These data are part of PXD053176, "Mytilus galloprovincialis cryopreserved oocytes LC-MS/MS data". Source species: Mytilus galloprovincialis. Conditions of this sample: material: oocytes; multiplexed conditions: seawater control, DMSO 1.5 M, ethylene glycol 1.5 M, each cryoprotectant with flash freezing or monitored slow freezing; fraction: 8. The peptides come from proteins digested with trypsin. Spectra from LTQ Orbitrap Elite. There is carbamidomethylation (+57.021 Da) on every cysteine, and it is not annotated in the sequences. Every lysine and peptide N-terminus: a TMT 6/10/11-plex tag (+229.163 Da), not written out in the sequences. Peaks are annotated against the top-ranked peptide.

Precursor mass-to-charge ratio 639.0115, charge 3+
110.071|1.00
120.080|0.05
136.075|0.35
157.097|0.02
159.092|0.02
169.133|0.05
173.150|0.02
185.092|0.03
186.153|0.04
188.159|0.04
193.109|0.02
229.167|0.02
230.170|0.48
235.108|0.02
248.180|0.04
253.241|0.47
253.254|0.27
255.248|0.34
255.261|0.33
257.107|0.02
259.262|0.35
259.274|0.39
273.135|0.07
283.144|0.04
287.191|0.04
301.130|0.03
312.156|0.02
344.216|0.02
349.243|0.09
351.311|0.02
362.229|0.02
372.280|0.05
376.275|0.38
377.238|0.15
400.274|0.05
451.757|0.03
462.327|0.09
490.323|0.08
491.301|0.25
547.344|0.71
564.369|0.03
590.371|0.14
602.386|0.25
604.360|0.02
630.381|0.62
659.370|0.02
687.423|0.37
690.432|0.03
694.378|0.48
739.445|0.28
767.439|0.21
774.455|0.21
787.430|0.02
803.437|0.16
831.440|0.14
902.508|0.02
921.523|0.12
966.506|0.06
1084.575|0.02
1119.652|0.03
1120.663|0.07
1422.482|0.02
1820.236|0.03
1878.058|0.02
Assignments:
  376.275 y1+ +K
  491.301 y2+ +D
  590.371 y3+ +V
  687.423 y4+ +P
  344.216 y4++
  774.455 y5+ +S
  921.523 y6+ +F
  377.238 b1+ +F
  490.323 b2+ +I
  547.344 b3+ +G
  694.378 b4+ +M[+15.9949]
  831.440 b5+ +H
  630.381 b4-CH4SO+
  767.439 b5-CH4SO+
  349.243 a1+
  462.327 a2+
  803.437 a5+
  157.097 internal SP-CO
  185.092 internal SP
  235.108 internal FS
  273.135 internal HY-CO
  301.130 internal HY
  312.156 internal PVD
  110.071 H immonium
  120.080 F immonium
  136.075 Y immonium
  230.170 intact tag
Hits:
1. FIGM[+15.9949]HYFSPVDK	near certain
Elemental formula: C85[13C]8H137N17[15N]2O22S | Share of listed intensity explained: 64% | Bond coverage: 11 of 11 | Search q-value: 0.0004 | From protein: Trifunctional enzyme subunit alpha, mitochondrial (MGAL_10B033388, A0A8B6CMG1) | Protein positions: 495-506 | Residues whose order the peaks leave open: none